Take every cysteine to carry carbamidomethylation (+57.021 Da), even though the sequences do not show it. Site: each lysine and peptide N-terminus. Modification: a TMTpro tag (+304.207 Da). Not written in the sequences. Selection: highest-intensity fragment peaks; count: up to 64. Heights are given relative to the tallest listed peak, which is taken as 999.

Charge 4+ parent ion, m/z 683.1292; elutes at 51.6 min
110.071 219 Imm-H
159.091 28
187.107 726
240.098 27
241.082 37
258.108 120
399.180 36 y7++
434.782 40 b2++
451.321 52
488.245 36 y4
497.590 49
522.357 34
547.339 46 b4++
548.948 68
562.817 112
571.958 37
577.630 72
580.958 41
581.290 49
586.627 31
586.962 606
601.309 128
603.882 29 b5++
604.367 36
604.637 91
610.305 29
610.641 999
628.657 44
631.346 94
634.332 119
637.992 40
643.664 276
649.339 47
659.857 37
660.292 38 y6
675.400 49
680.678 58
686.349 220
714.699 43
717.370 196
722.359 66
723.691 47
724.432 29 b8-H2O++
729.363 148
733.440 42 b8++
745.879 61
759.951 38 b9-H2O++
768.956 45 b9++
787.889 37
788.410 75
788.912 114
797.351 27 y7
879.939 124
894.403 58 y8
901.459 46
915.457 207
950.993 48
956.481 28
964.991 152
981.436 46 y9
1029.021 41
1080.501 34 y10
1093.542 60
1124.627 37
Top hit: KMPQLTASAIVSPHGDESPR [90%]
Mods: only the fixed ones
Chemical formula: C106[13C]14H199N29[15N]4O36S
Calculated mass: 2728.4827 Da
Precursor mass error: +1.8 ppm
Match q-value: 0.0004
From protein: TAF6-like RNA polymerase II p300/CBP-associated factor-associated factor 65 kDa subunit 6L (TAF6L, Q9Y6J9)
Residues: 484-503
Residues the ladder does not order: K1-M2, P3-Q4, T6-S8, G15-D16, E17-R20

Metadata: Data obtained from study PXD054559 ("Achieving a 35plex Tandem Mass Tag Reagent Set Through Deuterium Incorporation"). Species: Homo sapiens. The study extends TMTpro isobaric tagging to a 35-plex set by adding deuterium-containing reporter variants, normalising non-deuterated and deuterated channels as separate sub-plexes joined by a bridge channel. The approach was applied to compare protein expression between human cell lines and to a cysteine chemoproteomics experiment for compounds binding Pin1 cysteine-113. Sample details: material: cells. The protease here was trypsin. Fragmentation: HCD.